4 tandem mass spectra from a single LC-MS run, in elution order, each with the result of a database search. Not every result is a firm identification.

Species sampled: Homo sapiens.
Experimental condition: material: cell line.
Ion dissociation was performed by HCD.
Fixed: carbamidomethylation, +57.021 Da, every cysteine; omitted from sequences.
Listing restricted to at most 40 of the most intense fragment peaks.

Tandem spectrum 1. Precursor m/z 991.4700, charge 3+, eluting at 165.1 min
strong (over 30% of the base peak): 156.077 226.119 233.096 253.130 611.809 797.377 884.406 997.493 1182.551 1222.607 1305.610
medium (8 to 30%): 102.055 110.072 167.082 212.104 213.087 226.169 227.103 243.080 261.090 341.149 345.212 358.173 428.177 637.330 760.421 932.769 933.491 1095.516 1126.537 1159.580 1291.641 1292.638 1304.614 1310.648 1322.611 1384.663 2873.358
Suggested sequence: EMEPLGWIHTQPNESPQLSPQDVTTH as its M+1 isotope
Probability: 90%
Organism: Homo sapiens
Peaks accounted for: a1 102.055, H immonium 110.072, y1 156.077, internal-PN 212.104, internal-QP 226.119, internal-EP 227.103, a2 233.096, b2-H2O 243.080, b2 261.090, internal-PNE 341.149, y3 358.173, internal-PNES 428.177, y11(2+) 611.809, y7 797.377, y8 884.406, y9 997.493, y11 1222.607, y23(2+) 1291.641, b11-H2O 1304.614, b11-NH3 1305.610, b11 1322.611

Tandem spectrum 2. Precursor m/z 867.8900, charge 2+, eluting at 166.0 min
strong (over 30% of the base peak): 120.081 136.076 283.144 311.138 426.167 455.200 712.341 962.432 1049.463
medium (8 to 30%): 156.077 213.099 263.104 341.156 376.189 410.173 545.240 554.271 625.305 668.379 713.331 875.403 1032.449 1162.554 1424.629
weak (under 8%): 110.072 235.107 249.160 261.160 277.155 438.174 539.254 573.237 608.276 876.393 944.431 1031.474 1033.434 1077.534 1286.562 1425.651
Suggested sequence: YFDFLSSYSAVNQGH
Probability: 99%
Organism: Homo sapiens
Peaks accounted for: H immonium 110.072, F immonium 120.081, Y immonium 136.076, y1 156.077, y2 213.099, internal-FD-CO 235.107, internal-FL 261.160, internal-FD 263.104, a2 283.144, b2 311.138, y3 341.156, internal-DFL 376.189, internal-FDF 410.173, b3 426.167, y4-NH3 438.174, y4 455.200, a4 545.240, y5 554.271, b4 573.237, y6-NH3 608.276, y6 625.305, y7 712.341, y8 875.403, y9-H2O 944.431, y9 962.432, y10-NH3 1032.449, y10 1049.463, y11 1162.554, y13 1424.629

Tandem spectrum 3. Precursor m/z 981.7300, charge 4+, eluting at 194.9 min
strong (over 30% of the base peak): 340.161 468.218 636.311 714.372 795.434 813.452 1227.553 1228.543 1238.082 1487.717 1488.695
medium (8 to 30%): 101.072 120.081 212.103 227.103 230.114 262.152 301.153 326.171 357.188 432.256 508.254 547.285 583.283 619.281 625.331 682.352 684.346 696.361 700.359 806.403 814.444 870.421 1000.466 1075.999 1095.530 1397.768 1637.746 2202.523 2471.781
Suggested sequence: LSAAATQAVPAPNQQPEVFCNQIFINNEWHDAVSR as its M+1 isotope
Probability: 60%
Other contenders: LSAAATQAVPAPN[Deamidated]QQPEVFCNQIFINNEWHDAVSR (10%); LSAAATQAVPAPNQ[Deamidated]QPEVFCNQIFINNEWHDAVSR (5%); LSAAATQAVPAPNQQ[Deamidated]PEVFCNQIFINNEWHDAVSR (5%)
Organism: Homo sapiens
Peaks accounted for for the first candidate: Q immonium 101.072, F immonium 120.081, internal-PN 212.103, internal-PE 227.103, internal-TQ 230.114, y2 262.152, internal-ATQ 301.153, internal-PEV 326.171, internal-PNQ 340.161, y4 432.256, internal-PNQQ 468.218, internal-PAPNQ 508.254, y5 547.285, b7-H2O 625.331, internal-PAPNQQ 636.311, y6 684.346, b8-H2O 696.361, b8 714.372, b9-H2O 795.434, b9 813.452, y7 870.421, y10 1227.553, y20(2+) 1238.082, y12 1487.717

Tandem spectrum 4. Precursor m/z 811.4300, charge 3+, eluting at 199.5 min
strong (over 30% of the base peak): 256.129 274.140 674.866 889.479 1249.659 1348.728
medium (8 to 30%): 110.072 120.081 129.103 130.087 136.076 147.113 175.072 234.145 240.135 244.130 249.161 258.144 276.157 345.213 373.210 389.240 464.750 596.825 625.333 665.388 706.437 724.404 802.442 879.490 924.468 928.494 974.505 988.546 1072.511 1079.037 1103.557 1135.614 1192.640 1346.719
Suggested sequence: [Acetyl]-IHFNEKSSVVGGFVSHYLLEK
Probability: 99%
Organism: Homo sapiens
Peaks accounted for: H immonium 110.072, F immonium 120.081, y1-H2O 129.103, y1-NH3 130.087, Y immonium 136.076, y1 147.113, internal-SS 175.072, internal-SSV-H2O 256.129, y2-H2O 258.144, internal-SSV 274.140, y2 276.157, internal-SSVV 373.210, y3 389.240, y10(2+) 596.825, y11(2+) 625.333, y5 665.388, y12(2+) 674.866, y13(2+) 724.404, y6 802.442, y7 889.479, y8 988.546, y9 1135.614, y10 1192.640, y11 1249.659, y12 1348.728